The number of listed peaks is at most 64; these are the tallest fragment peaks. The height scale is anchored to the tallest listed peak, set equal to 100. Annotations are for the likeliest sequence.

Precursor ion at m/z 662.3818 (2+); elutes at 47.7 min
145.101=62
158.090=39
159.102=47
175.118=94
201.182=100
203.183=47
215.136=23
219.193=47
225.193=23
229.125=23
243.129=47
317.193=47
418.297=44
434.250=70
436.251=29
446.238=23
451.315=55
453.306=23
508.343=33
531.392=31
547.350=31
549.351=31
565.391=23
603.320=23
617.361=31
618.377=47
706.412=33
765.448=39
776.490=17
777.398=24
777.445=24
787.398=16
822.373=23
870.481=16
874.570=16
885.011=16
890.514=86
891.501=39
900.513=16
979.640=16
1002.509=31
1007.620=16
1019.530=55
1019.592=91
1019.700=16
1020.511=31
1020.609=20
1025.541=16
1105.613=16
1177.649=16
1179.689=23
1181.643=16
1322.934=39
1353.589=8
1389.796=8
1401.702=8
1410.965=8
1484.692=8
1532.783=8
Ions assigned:
y1: 175.118
y3: 317.193
y4: 446.238
y8: 890.514
b1: 434.250
b2: 547.350
b3: 618.377
b4: 765.448
y1-NH3: 158.090
y2-NH3: 229.125
Call: [iTRAQ8plex]-ELAFLEAAR
Certainty: 0.99
Mods: an iTRAQ 8-plex tag on the N-terminus
Molecular formula: C53[13C]7H98N15[15N]O17
Intensity explained: 26%
Bond coverage: 7 of 8
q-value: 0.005
From protein: Ethanolamine-phosphate cytidylyltransferase (PCYT2, Q99447)
Protein's organism: Homo sapiens

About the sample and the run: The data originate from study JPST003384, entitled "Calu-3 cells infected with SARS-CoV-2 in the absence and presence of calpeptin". Derived from Homo sapiens. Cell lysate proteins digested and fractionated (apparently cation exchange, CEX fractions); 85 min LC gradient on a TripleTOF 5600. Recorded for this sample: strain: Calu-3; material: cells. Digestion: trypsin. Acquisition was done on TripleTOF 5600.